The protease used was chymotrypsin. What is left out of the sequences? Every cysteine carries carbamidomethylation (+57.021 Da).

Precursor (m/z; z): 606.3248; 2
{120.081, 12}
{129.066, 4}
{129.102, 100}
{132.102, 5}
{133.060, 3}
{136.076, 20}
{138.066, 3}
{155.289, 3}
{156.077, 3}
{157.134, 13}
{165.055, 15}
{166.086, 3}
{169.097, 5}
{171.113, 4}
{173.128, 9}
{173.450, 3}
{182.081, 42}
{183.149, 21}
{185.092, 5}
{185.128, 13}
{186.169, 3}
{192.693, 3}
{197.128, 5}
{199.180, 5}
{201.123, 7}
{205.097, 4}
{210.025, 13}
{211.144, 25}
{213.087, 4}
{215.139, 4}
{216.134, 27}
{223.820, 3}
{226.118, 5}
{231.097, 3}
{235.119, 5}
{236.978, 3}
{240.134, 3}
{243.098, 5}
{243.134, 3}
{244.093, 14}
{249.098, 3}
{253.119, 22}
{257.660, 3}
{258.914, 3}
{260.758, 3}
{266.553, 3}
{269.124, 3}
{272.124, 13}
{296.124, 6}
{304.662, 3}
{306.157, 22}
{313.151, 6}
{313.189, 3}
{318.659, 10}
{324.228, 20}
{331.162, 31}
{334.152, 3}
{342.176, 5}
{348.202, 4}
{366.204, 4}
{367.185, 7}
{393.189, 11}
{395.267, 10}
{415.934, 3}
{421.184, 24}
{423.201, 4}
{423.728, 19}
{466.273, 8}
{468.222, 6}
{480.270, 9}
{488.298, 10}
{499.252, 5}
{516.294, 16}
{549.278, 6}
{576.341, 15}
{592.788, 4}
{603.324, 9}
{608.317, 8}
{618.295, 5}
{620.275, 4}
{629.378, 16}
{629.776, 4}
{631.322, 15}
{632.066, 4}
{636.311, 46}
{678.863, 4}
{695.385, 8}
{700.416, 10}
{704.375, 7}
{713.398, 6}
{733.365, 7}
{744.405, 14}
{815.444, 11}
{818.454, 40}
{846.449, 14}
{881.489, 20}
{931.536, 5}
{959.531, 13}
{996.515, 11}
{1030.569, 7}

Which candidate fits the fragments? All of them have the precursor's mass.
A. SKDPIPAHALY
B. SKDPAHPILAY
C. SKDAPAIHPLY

The peptide is SKDPAHPILAY (B).

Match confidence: almost certain, 99%
Labelled peaks: 182.081 [y1 +Y] | 253.119 [y2 +A] | 366.204 [y3 +L] | 576.341 [y5 +PI] | 713.398 [y6 +H] | 881.489 [y8 +PA] | 996.515 [y9 +D] | 216.134 [b2 +SK] | 331.162 [b3 +D] | 499.252 [b5 +PA] | 636.311 [b6 +H] | 318.659 [b6++] | 733.365 [b7 +P] | 367.185 [b7++] | 846.449 [b8 +I] | 423.728 [b8++] | 959.531 [b9 +L] | 480.270 [b9++] | 1030.569 [b10 +A] | 313.151 [b3-H2O] | 618.295 [b6-H2O] | 608.317 [a6] | 818.454 [a8] | 931.536 [a9] | 306.157 [int. PAH] | 324.228 [int. PIL] | 348.202 [int. HPI] | 395.267 [int. PILA] | 421.184 [int. DPAH] | 516.294 [int. PAHPI] | 629.378 [int. PAHPIL] | 136.076 [Y immonium]